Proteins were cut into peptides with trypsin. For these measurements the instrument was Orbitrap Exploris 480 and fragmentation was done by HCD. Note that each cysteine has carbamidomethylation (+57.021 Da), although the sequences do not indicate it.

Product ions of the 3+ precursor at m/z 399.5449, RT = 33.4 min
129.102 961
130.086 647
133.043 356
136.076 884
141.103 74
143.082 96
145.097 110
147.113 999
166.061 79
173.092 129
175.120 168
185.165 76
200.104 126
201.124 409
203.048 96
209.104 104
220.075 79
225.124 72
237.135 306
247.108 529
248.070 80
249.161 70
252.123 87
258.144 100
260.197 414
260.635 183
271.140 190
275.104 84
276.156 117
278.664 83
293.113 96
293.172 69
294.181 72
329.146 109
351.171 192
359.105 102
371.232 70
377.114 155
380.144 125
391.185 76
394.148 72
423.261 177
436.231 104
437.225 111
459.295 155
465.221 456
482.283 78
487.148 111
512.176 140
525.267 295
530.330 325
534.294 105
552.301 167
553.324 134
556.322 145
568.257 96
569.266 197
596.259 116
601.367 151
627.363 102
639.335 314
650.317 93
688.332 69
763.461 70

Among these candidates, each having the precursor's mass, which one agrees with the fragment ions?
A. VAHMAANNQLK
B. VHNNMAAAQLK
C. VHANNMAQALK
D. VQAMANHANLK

B = VHNNMAAAQLK.

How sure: high, 99%
Peak assignments: y1-H2O (129.102), y1-NH3 (130.086), y1 (147.113), b2 (237.135), y2 (260.197), internal-AAQ (271.140), y3-NH3 (371.232), a4 (437.225), y4 (459.295), b4 (465.221), y5 (530.330), b5 (596.259), y6 (601.367)